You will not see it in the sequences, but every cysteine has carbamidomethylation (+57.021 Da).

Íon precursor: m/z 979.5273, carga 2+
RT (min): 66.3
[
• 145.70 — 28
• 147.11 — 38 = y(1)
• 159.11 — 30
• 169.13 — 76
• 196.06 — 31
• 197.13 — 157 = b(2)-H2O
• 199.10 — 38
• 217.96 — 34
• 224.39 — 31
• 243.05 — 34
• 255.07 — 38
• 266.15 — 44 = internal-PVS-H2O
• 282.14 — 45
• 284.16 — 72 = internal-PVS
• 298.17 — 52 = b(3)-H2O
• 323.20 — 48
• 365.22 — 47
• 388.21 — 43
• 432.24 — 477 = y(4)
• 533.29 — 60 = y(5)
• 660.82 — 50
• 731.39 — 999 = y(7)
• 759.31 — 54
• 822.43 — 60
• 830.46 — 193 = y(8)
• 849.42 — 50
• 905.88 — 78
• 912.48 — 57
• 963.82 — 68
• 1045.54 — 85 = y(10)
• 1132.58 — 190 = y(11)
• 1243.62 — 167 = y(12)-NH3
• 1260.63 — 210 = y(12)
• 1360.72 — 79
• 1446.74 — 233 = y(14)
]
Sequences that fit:
* LTTPVSVQSSQVPTTPTSK | firm
Modified residues: none
Formula: C84H144N22O31
Backbone bonds with an ion: 9 of 18
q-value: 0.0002
Order not shown by the fragments: L1-V5, S6-V7, S10-Q11, P13-T14, P16-S18

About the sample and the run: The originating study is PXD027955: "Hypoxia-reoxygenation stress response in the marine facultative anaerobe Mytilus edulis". The sample originates from Mytilus edulis. Experimental condition: material: digestive gland mitochondria; extract: phosphoprotein enrichment; treatment: hypoxia-reoxygenation (10 min anoxia, 15 min reoxygenation). Digested with trypsin. Mass spectrometer used: Q Exactive.